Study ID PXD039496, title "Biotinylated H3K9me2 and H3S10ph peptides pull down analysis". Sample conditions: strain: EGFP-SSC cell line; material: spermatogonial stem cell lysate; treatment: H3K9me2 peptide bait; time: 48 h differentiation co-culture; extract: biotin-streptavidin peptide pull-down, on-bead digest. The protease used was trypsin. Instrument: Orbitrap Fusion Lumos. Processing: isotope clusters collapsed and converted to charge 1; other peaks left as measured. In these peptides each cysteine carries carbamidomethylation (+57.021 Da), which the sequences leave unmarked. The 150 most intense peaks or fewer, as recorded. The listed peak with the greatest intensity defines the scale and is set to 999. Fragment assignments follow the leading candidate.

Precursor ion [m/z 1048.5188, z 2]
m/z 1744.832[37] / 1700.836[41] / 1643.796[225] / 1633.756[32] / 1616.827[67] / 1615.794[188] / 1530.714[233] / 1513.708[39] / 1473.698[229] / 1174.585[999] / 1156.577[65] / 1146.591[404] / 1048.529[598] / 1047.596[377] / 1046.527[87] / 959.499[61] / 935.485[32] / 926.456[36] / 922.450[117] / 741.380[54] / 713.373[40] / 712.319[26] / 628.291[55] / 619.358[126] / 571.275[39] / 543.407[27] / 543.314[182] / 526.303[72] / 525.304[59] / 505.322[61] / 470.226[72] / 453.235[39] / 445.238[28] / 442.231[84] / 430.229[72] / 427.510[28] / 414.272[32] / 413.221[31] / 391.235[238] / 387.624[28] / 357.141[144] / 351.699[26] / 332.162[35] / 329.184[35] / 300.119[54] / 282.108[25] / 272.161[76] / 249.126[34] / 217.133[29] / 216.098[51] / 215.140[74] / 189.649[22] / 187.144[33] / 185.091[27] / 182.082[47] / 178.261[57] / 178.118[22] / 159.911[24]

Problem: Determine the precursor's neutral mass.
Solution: Subtract 1.00728 from the m/z and multiply the result by 2: 2095.023 Da.

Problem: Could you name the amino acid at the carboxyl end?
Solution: Residue: tyrosine (Y).

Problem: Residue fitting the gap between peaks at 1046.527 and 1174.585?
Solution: Difference 128.058, in line with glutamine (Q) (residue mass 128.059).

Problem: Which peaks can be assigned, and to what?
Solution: 182.082 -> y1 | 185.091 -> PS internal | 187.144 -> TI-CO internal | 215.140 -> TI internal | 216.098 -> SQ internal | 249.126 -> b2 | 272.161 -> GIT internal | 282.108 -> PSD-H2O internal | 300.119 -> PSD internal | 329.184 -> GITG internal | 332.162 -> b3-H2O | 357.141 -> PSDG internal | 445.238 -> b4-H2O | 453.235 -> y4 | 470.226 -> PSDGI internal | 571.275 -> PSDGIT internal | 619.358 -> b5 | 922.450 -> y9 | 959.499 -> b8 | 1046.527 -> b9 | 1146.591 -> a10 | 1156.577 -> b10-H2O | 1174.585 -> b10 | 1473.698 -> b13 | 1513.708 -> b14-NH3 | 1530.714 -> b14 | 1615.794 -> y15-H2O | 1633.756 -> y15 | 1643.796 -> b15 | 1744.832 -> b16

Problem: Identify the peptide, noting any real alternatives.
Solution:
  FTTIRPNESQPSDGITGLY - very high

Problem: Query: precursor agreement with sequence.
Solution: Computed m/z 1048.5184, giving +0.4 ppm error.

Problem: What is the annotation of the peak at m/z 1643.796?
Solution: The peak at m/z 1643.796 belongs to b15, i.e. the first 15 residues (FTTIRPNESQPSDGI), charge 1+.

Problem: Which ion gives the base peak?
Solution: m/z 1174.585 is due to b10, that is, the first 10 residues (FTTIRPNESQ), charge 1+.

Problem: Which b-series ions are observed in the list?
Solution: b2, b5, b8, b9, b10, b13, b14, b15 and b16.